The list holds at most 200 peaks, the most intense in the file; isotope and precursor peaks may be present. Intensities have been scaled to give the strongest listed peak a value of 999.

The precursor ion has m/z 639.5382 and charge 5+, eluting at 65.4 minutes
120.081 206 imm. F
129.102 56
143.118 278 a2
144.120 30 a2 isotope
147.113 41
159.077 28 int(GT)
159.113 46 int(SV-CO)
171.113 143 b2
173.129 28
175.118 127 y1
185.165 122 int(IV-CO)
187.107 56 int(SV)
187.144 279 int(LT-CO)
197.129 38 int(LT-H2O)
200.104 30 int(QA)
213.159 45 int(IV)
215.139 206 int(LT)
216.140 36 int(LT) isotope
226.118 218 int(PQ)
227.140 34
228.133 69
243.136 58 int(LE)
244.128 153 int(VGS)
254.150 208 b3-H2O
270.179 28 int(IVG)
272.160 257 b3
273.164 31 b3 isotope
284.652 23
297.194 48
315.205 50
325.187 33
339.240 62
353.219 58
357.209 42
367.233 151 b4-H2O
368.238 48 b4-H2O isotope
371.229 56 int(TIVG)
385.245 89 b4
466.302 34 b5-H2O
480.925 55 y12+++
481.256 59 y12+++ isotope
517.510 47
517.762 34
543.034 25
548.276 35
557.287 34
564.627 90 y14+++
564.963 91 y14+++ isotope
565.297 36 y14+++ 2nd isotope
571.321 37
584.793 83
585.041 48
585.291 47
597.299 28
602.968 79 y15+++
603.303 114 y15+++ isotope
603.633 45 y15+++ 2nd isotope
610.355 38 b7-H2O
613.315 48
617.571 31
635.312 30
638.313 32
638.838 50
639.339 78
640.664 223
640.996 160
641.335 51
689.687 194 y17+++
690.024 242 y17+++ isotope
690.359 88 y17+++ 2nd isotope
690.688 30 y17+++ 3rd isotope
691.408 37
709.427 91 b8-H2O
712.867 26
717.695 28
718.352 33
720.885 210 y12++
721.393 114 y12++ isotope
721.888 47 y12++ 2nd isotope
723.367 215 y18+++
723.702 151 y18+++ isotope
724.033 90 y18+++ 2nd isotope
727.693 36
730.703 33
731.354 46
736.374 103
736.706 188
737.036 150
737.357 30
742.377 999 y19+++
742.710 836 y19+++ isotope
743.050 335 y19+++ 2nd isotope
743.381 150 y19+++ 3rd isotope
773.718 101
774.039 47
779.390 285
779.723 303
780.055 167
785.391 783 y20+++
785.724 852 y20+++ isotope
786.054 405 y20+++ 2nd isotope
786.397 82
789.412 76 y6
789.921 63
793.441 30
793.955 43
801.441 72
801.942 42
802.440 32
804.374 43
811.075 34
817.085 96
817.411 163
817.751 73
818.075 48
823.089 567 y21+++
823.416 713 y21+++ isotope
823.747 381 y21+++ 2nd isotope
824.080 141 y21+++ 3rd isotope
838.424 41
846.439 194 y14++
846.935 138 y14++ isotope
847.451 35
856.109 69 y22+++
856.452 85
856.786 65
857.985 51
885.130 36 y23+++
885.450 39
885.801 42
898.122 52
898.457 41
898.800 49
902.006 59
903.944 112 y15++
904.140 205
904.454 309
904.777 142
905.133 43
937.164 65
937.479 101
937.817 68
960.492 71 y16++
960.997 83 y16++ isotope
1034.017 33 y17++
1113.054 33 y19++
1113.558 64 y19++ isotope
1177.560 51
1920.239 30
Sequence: GLTIVGSVLEGTFLDNHPQAQRAEESIRR (99%)
Precursor mass error: -2.9 ppm | Explained intensity: 68% | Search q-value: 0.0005 | Protein: Solute carrier family 12 member 5 (Slc12a5, Q91V14) | Residues: 726-754 | Organism: Mus musculus | Neutral mass: 3192.655 Da | Residues whose order the peaks leave open: G1-L2, V5-G6, N16-H17, P18-A23, E24-R28

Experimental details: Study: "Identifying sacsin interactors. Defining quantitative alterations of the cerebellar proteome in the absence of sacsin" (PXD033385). The study covers Homo sapiens and Mus musculus. The sample: strain: C57BL/6; material: cerebellum; genotype: wild type; extract: whole tissue lysate (8 M urea); method: Orbitrap Exploris 480. Proteins were cut into peptides with trypsin. The data were collected using HCD fragmentation.